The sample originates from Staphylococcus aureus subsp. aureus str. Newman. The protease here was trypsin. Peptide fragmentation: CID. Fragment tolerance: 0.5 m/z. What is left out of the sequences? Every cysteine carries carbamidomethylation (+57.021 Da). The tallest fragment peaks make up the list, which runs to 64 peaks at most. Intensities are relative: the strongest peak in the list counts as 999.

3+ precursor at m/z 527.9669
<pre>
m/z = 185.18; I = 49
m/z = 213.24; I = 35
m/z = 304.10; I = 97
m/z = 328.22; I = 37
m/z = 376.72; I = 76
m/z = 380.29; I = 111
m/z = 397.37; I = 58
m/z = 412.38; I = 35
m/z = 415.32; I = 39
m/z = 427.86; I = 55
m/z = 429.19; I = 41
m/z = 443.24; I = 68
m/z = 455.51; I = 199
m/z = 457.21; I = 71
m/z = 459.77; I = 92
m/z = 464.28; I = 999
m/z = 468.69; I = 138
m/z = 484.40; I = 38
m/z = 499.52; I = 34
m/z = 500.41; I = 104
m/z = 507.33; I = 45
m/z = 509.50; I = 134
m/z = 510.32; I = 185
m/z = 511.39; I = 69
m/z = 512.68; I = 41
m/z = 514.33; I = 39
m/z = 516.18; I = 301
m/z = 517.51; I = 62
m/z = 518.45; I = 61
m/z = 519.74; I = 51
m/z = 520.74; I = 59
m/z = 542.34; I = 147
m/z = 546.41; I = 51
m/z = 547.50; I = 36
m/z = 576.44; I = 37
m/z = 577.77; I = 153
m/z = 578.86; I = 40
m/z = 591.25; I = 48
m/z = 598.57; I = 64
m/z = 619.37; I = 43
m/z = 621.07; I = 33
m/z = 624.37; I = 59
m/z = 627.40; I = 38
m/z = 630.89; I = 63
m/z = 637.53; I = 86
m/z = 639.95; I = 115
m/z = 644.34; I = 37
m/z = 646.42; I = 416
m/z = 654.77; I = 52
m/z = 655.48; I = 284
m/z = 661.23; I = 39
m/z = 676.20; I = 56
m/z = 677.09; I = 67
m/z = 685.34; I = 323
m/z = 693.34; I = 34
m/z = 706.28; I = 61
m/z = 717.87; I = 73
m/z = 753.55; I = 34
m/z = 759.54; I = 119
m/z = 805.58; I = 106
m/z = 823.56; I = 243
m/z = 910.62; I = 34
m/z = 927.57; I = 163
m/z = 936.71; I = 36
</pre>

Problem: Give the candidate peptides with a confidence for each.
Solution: VLTDILPAIDNIER
ID confidence: high

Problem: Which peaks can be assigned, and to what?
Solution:
mz,ion
464.28,y8(2+)
646.42,y5
685.34,y12(2+)
655.48,b6
823.56,b8
455.51,y8-H2O(2+)
927.57,y8
577.77,y10(2+)
542.34,b5
468.69,b9(2+)
759.54,y6
639.95,b12(2+)
380.29,y6(2+)
805.58,b8-H2O
304.10,y2
459.77,b9-H2O(2+)
637.53,b6-H2O
936.71,b9
213.24,b2

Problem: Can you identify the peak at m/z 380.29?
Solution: Peak m/z 380.29 -> y6(2+): the last 6 residues (IDNIER), charge 2+.

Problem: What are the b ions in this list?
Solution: b2, b5, b6, b8, b9 and b12.

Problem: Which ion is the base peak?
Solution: m/z 464.28 is labelled y8(2+), which refers to the last 8 residues (PAIDNIER), charge 2+.